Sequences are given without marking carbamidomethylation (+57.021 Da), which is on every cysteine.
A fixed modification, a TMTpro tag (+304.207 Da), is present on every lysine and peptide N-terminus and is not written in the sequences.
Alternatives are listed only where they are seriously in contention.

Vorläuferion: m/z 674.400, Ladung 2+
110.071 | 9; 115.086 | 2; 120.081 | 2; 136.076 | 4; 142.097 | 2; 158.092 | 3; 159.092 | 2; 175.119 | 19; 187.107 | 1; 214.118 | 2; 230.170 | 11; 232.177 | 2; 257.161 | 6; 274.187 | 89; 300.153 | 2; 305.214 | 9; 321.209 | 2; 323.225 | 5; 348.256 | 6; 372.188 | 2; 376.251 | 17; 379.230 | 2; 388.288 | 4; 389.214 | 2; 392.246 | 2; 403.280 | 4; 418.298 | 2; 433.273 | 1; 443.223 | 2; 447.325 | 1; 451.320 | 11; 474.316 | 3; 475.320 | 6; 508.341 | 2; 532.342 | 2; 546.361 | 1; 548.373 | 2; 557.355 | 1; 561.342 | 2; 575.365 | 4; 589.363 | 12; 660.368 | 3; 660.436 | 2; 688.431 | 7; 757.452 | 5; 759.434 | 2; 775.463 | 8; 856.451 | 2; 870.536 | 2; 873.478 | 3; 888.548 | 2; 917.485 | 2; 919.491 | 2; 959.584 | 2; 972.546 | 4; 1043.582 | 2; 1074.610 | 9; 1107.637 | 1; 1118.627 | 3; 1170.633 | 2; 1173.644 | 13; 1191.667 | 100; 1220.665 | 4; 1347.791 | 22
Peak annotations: 274.187 -> y2, 1347.791 -> p, 175.119 -> y1, 376.251 -> b1, 589.363 -> b3, 305.214 -> cleaved tag, 1074.610 -> b8, 775.463 -> b5, 688.431 -> b4, 257.161 -> y2-NH3, 475.320 -> b2, 348.256 -> a1, 757.452 -> b5-H2O, 972.546 -> y9, 158.092 -> y1-NH3, 873.478 -> y8, 660.368 -> y6, 372.188 -> y3-NH3, 214.118 -> internal VN, 389.214 -> y3, 443.223 -> y4-NH3, 759.434 -> y7, 660.436 -> a4, 959.584 -> b7, 888.548 -> b6, 856.451 -> y8-NH3, 870.536 -> b6-H2O, 300.153 -> internal LAD, 447.325 -> a2, 187.107 -> internal VS
Interpretation: AVNVSLADVR
Chance of being right: 99%
Lower-ranked matches: none found
Intensity explained: 54% | Taxon: Mus musculus | Residues the ladder does not order: none

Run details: The sample was taken from Mus musculus. The sample: material: chondrocytes; extract: total protein (unenriched); fraction: 04. Digested with trypsin. Instrument used: Orbitrap Fusion Lumos.